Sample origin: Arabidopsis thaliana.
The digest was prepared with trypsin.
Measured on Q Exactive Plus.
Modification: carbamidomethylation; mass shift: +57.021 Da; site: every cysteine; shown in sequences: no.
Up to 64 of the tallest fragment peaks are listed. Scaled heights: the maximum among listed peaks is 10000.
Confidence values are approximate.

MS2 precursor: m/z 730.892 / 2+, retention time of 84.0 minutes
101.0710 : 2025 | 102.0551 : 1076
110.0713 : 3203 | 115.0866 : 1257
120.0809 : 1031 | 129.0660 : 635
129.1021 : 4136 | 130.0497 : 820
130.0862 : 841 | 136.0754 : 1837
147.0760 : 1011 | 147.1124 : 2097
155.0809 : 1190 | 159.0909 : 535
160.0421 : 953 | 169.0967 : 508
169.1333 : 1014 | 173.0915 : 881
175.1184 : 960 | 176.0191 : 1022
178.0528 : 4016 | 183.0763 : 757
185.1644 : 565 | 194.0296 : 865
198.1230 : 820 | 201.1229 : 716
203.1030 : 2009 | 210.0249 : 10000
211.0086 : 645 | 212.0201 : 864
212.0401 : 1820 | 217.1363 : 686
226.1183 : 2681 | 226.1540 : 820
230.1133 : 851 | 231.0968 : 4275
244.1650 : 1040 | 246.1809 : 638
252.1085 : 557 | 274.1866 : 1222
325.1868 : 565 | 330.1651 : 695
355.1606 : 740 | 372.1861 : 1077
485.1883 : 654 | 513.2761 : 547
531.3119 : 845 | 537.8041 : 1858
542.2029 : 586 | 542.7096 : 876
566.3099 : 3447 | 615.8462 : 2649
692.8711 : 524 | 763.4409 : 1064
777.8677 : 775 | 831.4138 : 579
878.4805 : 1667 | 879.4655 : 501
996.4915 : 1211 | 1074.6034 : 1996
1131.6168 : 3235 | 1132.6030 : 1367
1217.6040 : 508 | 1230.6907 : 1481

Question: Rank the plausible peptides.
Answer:
1. TEVGPVDSLRYPK (prob. 99%)

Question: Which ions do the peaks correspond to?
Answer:
m/z 102.0551: immonium E
m/z 129.1021: y1-H2O
m/z 130.0862: y1-NH3
m/z 136.0754: immonium Y
m/z 147.1124: y1
m/z 203.1030: a2
m/z 226.1540: y2-H2O
m/z 231.0968: b2
m/z 244.1650: y2
m/z 330.1651: b3
m/z 537.8041: y9++
m/z 566.3099: y10++
m/z 615.8462: y11++
m/z 763.4409: y6
m/z 878.4805: y7
m/z 1074.6034: y9
m/z 1131.6168: y10
m/z 1217.6040: b11
m/z 1230.6907: y11

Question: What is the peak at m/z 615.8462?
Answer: The m/z 615.8462 peak is y11++, meaning the last 11 residues (VGPVDSLRYPK), charge 2+.

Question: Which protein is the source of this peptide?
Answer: DExH-box ATP-dependent RNA helicase DExH12 (BRR2A, Q9SYP1), residues 2079 to 2091; the same sequence is also encoded elsewhere (other genes: 3).

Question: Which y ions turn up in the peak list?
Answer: y1, y2, y6, y7, y9, y10 and y11.

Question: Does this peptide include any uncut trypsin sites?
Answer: 1 altogether: after R10.